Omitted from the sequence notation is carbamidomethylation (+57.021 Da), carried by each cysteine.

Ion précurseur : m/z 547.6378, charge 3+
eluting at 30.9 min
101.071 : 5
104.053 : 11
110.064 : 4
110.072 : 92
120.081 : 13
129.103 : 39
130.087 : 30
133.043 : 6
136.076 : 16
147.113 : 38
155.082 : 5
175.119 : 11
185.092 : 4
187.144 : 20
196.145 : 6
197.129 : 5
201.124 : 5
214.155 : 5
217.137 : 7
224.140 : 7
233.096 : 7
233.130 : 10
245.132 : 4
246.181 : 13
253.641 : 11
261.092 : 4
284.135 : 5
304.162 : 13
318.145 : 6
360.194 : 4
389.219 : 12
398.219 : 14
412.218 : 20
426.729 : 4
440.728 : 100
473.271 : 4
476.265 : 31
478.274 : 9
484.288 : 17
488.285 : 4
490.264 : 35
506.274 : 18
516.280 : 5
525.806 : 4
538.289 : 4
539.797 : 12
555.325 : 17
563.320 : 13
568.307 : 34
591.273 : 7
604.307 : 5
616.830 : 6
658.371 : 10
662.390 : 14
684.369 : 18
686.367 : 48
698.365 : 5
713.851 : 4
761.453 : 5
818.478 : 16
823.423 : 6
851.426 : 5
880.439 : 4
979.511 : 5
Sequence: VRLDAMHGVVGPYVK
ID confidence: near certain
Other possibilities: none
Molecular formula: C74H121N21O19S
Share of listed intensity explained: 71%
Fragment matches: imm(M) 104.053, imm(H) 110.072, y(1)-H2O 129.103, y(1)-NH3 130.087, imm(Y) 136.076, y(1) 147.113, internal GP 155.082, y(2) 246.181, internal GPY 318.145, internal PYV 360.194, b(7)²⁺ 412.218, b(8)²⁺ 440.728, y(9)²⁺ 478.274, b(4) 484.288, y(4)-H2O 488.285, b(9)²⁺ 490.264, b(10)²⁺ 539.797, b(5) 555.325, y(5) 563.320, b(11)²⁺ 568.307, b(12)²⁺ 616.830, a(6) 658.371, y(6) 662.390, y(13)-H2O²⁺ 684.369, b(6) 686.367, b(13)²⁺ 698.365, y(7) 761.453, y(8) 818.478, b(7) 823.423, b(8) 880.439, b(9) 979.511

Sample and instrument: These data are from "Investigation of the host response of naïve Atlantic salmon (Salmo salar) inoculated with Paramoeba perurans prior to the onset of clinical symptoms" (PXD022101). Sampled organism(s): Salmo salar. Sample details: material: blood serum. The enzyme used for digestion was trypsin. How were the spectra acquired? On Q Exactive, using HCD.